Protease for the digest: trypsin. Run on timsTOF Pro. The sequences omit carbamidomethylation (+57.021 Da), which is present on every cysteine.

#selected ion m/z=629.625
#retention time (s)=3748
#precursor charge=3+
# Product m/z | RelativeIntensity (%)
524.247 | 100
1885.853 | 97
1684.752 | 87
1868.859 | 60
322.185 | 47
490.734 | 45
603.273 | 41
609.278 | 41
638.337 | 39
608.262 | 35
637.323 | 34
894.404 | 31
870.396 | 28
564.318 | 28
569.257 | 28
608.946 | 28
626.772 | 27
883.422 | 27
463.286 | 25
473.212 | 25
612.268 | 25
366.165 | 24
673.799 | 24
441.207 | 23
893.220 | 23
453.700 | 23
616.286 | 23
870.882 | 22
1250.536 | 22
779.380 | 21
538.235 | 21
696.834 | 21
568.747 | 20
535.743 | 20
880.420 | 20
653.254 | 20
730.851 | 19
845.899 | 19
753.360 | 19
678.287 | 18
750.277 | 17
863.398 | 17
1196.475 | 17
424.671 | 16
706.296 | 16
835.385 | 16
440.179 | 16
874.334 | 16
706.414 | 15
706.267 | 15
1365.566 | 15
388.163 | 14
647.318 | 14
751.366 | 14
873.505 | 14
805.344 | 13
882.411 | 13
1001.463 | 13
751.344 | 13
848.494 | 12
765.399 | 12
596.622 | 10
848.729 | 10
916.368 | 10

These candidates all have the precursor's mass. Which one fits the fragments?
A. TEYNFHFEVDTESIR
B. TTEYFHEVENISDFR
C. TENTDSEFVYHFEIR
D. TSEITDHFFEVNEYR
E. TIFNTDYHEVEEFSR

B. Matched ions (b and y): 0 for A, 9 for B, 1 for C, 0 for D and 1 for E.

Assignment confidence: 99%
Peak annotations:
y(2) 322.185
internal-EYF 440.179
y(4) 524.247
b(9)++ 568.747
y(5) 637.323
b(11)-NH3++ 673.799
y(11)++ 696.834
y(6) 751.366
y(7)-NH3 863.398
y(7) 880.420
b(10) 1250.536
y(13) 1684.752